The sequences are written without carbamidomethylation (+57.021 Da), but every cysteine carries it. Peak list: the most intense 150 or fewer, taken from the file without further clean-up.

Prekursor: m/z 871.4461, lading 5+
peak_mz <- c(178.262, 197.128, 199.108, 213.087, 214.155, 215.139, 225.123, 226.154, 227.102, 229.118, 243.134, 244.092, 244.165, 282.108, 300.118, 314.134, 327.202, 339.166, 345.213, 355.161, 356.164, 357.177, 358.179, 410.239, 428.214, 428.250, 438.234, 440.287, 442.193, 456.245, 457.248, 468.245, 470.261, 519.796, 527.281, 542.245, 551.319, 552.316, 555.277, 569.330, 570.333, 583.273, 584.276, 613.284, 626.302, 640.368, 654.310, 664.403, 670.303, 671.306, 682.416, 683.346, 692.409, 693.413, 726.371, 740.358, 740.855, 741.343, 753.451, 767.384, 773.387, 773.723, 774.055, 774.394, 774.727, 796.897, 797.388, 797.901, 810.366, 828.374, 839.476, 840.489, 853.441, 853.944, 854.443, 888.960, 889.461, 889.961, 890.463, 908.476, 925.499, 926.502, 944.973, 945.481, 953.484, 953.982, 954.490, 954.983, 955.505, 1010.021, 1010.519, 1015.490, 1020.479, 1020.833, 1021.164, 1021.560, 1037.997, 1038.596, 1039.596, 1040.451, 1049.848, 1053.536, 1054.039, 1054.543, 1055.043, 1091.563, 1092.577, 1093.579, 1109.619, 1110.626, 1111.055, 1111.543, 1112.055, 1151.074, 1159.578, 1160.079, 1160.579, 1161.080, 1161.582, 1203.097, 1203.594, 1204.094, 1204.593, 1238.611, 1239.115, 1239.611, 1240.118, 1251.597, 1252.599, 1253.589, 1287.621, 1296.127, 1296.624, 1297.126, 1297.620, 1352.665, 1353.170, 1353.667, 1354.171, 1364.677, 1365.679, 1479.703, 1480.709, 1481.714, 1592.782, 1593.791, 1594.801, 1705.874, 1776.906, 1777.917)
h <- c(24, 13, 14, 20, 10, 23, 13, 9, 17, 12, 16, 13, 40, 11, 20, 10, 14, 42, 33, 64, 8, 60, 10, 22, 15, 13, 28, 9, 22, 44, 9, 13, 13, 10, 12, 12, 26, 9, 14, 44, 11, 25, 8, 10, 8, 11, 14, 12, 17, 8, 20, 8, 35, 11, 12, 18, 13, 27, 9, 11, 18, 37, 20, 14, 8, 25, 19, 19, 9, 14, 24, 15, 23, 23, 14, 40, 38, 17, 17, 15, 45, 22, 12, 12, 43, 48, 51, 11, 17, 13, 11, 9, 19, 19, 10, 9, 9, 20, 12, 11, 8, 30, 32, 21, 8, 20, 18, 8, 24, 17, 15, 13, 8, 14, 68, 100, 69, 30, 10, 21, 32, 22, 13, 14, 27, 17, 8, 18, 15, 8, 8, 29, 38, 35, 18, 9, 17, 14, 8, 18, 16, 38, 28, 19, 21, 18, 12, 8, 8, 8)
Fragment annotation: 199.108 -> TP internal, 213.087 -> PD internal, 215.139 -> a2, 225.123 -> b2-H2O, 226.154 -> y2-H2O, 227.102 -> PE internal, 229.118 -> ID internal, 243.134 -> b2, 244.092 -> DQ internal, 244.165 -> y2, 282.108 -> SPD-H2O internal, 300.118 -> SPD internal, 314.134 -> SPE internal, 327.202 -> y3-H2O, 339.166 -> b3-H2O, 345.213 -> y3, 355.161 -> PEQ internal, 356.164 -> PEQ internal M+1, 357.177 -> b3, 358.179 -> b3 M+1, 428.214 -> DQLA internal, 428.250 -> a4, 438.234 -> b4-H2O, 440.287 -> y4-H2O, 442.193 -> SPEQ internal, 456.245 -> b4, 457.248 -> b4 M+1, 468.245 -> PEQI internal, 470.261 -> IIDQ internal, 542.245 -> PDSLE internal, 551.319 -> b5-H2O, 569.330 -> b5, 570.333 -> b5 M+1, 583.273 -> PEQID internal, 584.276 -> PEQID internal M+1, 613.284 -> PDSLEA internal, 626.302 -> y10²⁺, 654.310 -> PEQIDA internal, 664.403 -> b6-H2O, 682.416 -> b6, 692.409 -> y6, 693.413 -> y6 M+1, 740.358 -> y12²⁺, 740.855 -> y12²⁺ M+1, 773.387 -> y20³⁺, 773.723 -> y20³⁺ M+1, 774.055 -> y20³⁺ M+2, 774.394 -> y20³⁺ M+3, 796.897 -> y13²⁺, 839.476 -> y7, 853.441 -> y14²⁺, 853.944 -> y14²⁺ M+1, 854.443 -> y14²⁺ M+2, 888.960 -> y15²⁺, 889.461 -> y15²⁺ M+1, 889.961 -> y15²⁺ M+2, 890.463 -> y15²⁺ M+3, 908.476 -> b8-NH3, 925.499 -> b8, 926.502 -> b8 M+1, 944.973 -> y16-NH3²⁺, 945.481 -> y16-NH3²⁺ M+1, 953.484 -> y16²⁺, 953.982 -> y16²⁺ M+1, 954.490 -> y16²⁺ M+2, 954.983 -> y16²⁺ M+3, 1010.021 -> y17²⁺, 1010.519 -> y17²⁺ M+1, 1021.560 -> b9-NH3, 1053.536 -> y18²⁺, 1054.039 -> y18²⁺ M+1, 1054.543 -> y18²⁺ M+2, 1055.043 -> y18²⁺ M+3, 1091.563 -> y9, 1109.619 -> b10, 1110.626 -> b10 M+1, 1111.055 -> y19²⁺, 1151.074 -> y20-NH3²⁺, 1159.578 -> y20²⁺, 1160.079 -> y20²⁺ M+1, 1160.579 -> y20²⁺ M+2, 1161.080 -> y20²⁺ M+3, 1203.097 -> y21²⁺, 1203.594 -> y21²⁺ M+1, 1204.094 -> y21²⁺ M+2, 1204.593 -> y21²⁺ M+3, 1238.611 -> y22²⁺, 1239.115 -> y22²⁺ M+1, 1239.611 -> y22²⁺ M+2, 1240.118 -> y22²⁺ M+3, 1251.597 -> y10, 1252.599 -> y10 M+1, 1296.127 -> y23²⁺, 1296.624 -> y23²⁺ M+1, 1297.126 -> y23²⁺ M+2, 1297.620 -> y23²⁺ M+3, 1352.665 -> y24²⁺, 1353.170 -> y24²⁺ M+1, 1353.667 -> y24²⁺ M+2, 1354.171 -> y24²⁺ M+3, 1364.677 -> y11, 1365.679 -> y11 M+1, 1479.703 -> y12, 1480.709 -> y12 M+1, 1481.714 -> y12 M+2, 1592.782 -> y13, 1593.791 -> y13 M+1, 1594.801 -> y13 M+2, 1705.874 -> y14, 1776.906 -> y15, 1777.917 -> y15 M+1
Candidate: ELNVIIDQLAVSPEQIDASPDSLEALIDLCHDFPHLTPK (99%)
Formula: C193H306N48O64S
Precursor mass error: +1.3 ppm
Explained intensity: 83%
Bond coverage: 27 of 38
Protein: Condensin complex subunit 1 (YCS4, Q06156)
Location: 30-68
Protein's organism: Saccharomyces cerevisiae
Precursor neutral mass: 4352.194 Da
Order not fixed by the main ion series: E1-L2, D7-Q8, L9-A10, V11-Q15, H31-D32, P34-L36, P38-K39

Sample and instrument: Sample: Saccharomyces cerevisiae. Sample details: material: recombinant full-length Sgo1 with condensin holo-complex; treatment: BS3 crosslinking; extract: gel band, GluC then trypsin digest. Digest: trypsin. MS used: Orbitrap Fusion Lumos.